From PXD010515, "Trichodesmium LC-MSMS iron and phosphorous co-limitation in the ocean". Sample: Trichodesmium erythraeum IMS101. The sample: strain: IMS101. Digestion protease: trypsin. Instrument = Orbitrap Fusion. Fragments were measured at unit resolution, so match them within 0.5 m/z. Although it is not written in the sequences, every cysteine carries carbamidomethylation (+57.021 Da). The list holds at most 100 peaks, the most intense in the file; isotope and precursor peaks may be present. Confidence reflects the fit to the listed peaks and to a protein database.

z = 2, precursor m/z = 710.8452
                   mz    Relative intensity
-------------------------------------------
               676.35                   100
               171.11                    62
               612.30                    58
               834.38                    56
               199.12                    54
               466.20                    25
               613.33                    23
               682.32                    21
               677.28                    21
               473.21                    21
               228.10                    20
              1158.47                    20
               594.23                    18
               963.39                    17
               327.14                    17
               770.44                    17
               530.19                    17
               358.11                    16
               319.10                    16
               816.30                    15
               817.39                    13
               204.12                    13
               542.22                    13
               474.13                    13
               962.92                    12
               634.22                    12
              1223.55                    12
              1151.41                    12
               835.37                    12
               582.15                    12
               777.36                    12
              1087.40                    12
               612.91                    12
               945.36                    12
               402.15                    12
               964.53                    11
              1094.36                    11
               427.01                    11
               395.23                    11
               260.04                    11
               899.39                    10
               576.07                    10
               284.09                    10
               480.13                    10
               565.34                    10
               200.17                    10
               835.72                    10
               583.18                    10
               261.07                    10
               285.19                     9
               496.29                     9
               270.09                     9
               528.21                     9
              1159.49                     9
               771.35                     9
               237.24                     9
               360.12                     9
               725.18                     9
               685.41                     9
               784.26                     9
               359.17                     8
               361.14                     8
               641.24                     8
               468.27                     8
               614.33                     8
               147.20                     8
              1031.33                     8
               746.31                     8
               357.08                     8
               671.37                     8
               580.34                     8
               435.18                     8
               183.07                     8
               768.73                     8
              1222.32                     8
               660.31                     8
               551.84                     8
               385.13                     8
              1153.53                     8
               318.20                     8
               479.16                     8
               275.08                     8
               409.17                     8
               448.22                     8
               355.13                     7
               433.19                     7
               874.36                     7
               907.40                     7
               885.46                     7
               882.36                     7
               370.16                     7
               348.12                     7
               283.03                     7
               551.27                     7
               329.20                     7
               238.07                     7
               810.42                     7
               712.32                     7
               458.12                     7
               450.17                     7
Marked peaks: 676.35 = y6 | 171.11 = a2 | 834.38 = y8 | 199.12 = b2 | 466.20 = y4 | 677.28 = y6 iso1 | 963.39 = y9 | 327.14 = b4 | 319.10 = y3 | 204.12 = y2 | 1151.41 = y11 | 835.37 = y8 iso1 | 777.36 = y7 | 964.53 = y9 iso1 | 1094.36 = y10 | 270.09 = b3 | 147.20 = y1 | 448.22 = y4-H2O | 458.12 = b5
Suggested sequence: VVAGMEGTPLM(ox)DGK, probability 99%
Chemical formula: C59H101N15O21S2
Precursor error: +1.4 ppm
Explained intensity: 35%
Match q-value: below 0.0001
Source protein: ATP-dependent zinc metalloprotease FtsH (ftsH, Q10W04)
Taxon: Trichodesmium erythraeum
Precursor neutral mass: 1419.676 Da
Residues whose order the peaks leave open: P9-L10